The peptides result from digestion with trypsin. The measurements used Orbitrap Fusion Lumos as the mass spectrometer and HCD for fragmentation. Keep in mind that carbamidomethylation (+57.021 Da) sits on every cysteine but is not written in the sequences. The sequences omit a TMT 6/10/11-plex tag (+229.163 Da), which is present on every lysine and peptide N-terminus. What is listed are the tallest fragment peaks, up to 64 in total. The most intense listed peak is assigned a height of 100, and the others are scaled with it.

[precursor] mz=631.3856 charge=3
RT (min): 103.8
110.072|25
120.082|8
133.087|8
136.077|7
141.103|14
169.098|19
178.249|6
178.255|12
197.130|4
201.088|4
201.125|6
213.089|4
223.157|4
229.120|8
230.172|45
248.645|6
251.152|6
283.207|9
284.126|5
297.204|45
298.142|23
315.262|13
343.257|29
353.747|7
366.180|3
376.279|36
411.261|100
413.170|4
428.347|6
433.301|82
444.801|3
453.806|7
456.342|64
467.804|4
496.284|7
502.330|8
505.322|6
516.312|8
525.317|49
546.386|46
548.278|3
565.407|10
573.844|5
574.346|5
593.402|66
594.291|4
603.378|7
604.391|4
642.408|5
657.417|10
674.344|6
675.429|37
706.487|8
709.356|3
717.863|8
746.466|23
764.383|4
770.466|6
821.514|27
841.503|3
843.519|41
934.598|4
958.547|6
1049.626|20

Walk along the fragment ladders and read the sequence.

The precursor's neutral mass is 1891.135 Da, given m/z 631.3856 and charge 3+.

y ions, from the C-terminus, starting at water plus a proton (19.018):
y1 376.279: +357.261 = K(+229.16)
y2 433.301: +57.022 = G
y3 546.386: +113.085 = L/I
y4 675.429: +129.043 = E
y5 746.466: +71.037 = A
y6 843.519: +97.053 = P
y7 958.547: +115.028 = D
Interval from the last y ion to the full peptide (MH+): 933.60 = a gap of unknown composition

We read the b series from the N-terminus, starting from a proton (1.007):
b1 343.257: +342.250 = L/I with the terminal +229.16
b2 456.342: +113.085 = L/I
b3 593.402: +137.060 = H
b4 706.487: +113.085 = L/I
b5 821.514: +115.027 = D
b6 934.598: +113.084 = L/I
b7 1049.626: +115.028 = D

Matched peptide: IIHIDIDPAEIGK. Calculated mass: 1891.118 Da. Caveat: nothing in these steps tells L from I.

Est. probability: 0.99
Assignments: 376.28: y1, 433.30: y2, 546.39: y3, 675.43: y4, 746.47: y5, 843.52: y6, 958.55: y7, 343.26: b1, 456.34: b2, 593.40: b3, 297.20: b3 2+, 706.49: b4, 353.75: b4 2+, 821.51: b5, 411.26: b5 2+, 934.60: b6, 467.80: b6 2+, 1049.63: b7, 525.32: b7 2+, 573.84: b8 2+, 657.42: y4-H2O, 516.31: b7-H2O 2+, 315.26: a1, 428.35: a2, 565.41: a3, 141.10: PA-CO internal, 169.10: PA internal, 201.09: AE internal, 201.13: ID-CO internal, 213.09: DP internal, 223.16: IH-CO internal, 229.12: ID internal, 251.15: IH internal, 284.13: DPA internal, 298.14: PAE internal, 366.18: HID internal, 413.17: DPAE internal, 110.07: imm(H), 230.17: intact tag, 574.35: b8 2+ isotope